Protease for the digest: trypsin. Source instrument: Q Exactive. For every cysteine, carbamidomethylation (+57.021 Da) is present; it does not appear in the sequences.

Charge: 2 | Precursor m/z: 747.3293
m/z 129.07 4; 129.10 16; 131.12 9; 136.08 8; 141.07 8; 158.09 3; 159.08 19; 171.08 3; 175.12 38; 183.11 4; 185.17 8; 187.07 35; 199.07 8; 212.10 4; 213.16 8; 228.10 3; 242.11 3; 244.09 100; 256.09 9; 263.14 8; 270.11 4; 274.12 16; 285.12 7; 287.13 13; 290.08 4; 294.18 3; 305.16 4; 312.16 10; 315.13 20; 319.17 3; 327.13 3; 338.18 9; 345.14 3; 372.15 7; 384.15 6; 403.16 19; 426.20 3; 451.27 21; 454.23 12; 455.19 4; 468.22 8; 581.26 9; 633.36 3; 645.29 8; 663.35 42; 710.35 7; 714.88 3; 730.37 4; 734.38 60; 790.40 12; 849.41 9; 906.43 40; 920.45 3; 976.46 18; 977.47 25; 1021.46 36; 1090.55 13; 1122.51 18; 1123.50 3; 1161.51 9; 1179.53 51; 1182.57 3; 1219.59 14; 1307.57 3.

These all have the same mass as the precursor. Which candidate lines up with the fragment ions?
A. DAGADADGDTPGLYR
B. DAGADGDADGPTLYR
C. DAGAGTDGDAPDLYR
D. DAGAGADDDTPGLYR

C
b and y ions with a match: 8 for A, 8 for B, 14 for C and 10 for D.

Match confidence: 99%
Ions assigned:
129.07 → int AG
136.08 → imm(Y)
158.09 → y(1)-17
159.08 → a(2)
175.12 → y(1)
187.07 → b(2)
244.09 → b(3)
287.13 → a(4)
315.13 → b(4)
338.18 → y(2)
345.14 → int AGTD
372.15 → b(5)
451.27 → y(3)
455.19 → b(6)-18
581.26 → y(11)-18^2+
645.29 → y(13)-18^2+
663.35 → y(5)
734.38 → y(6)
849.41 → y(7)
906.43 → y(8)
1021.46 → y(9)
1122.51 → y(10)
1161.51 → y(11)-18
1179.53 → y(11)